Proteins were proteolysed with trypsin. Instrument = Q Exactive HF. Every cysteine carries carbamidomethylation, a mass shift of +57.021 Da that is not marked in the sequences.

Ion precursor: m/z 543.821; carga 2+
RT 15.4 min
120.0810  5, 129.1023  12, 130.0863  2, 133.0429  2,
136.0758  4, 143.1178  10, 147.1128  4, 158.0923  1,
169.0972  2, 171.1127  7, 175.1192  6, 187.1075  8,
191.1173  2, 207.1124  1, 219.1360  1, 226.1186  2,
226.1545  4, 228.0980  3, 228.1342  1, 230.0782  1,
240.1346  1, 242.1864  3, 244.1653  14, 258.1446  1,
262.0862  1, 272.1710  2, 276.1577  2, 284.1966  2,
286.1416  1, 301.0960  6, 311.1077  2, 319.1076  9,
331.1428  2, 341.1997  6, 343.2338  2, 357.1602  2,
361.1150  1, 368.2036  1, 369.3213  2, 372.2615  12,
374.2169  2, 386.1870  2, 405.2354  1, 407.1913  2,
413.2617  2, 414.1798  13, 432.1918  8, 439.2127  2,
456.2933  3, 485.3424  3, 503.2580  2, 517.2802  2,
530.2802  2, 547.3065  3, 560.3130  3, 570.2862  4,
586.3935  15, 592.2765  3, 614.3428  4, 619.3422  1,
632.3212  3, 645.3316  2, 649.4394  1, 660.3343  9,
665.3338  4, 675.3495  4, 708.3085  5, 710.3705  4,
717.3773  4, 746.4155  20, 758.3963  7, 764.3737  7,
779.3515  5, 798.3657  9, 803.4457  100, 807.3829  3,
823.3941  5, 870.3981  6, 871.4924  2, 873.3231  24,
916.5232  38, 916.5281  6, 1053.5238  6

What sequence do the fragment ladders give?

With a charge of 2+, the precursor at m/z 543.821 amounts to 1085.627 Da as a neutral molecule.

Reading from the C-terminal end, the y series starts at water plus a proton (19.018):
y1 147.1128: +128.0950 = K
y2 244.1653: +97.0525 = P
y3 372.2615: +128.0962 = K
y4 485.3424: +113.0809 = L/I
y5 586.3935: +101.0511 = T
y6 746.4155: +160.0220 = C(+57.02)
y7 803.4457: +57.0302 = G
y8 916.5281: +113.0824 = L/I
Subtract the last y ion from the whole peptide (MH+): 170.11 = a gap that fits A + V, or G + L/I (order open)

b ladder, read from the N-terminal end, beginning with a proton (1.007):
b2 171.1127: +170.1054 = a gap that fits A + V, or G + L/I (order open)
b3 284.1966: +113.0839 = L/I

The steps fix [gap 170.1054]LGCTLKPK, where a mass stands for residues that they leave open. I and L are not distinguished.

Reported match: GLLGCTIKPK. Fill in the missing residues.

The gap of 170.1054 is GL, calculated 170.106.
Whole peptide: calculated 1085.627 Da, measured 1085.627.

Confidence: confident, 99%
Peak labels: 147.1128 is y1, 244.1653 is y2, 372.2615 is y3, 485.3424 is y4, 586.3935 is y5, 746.4155 is y6, 803.4457 is y7, 916.5281 is y8, 171.1127 is b2, 284.1966 is b3, 129.1023 is y1-18, 130.0863 is y1-17, 226.1545 is y2-18, 143.1178 is a2, 301.0960 is internal GCT-18, 319.1076 is internal GCT, 331.1428 is internal LGC, 343.2338 is internal TIK, 432.1918 is internal LGCT, 133.0429 is imm(C(cam))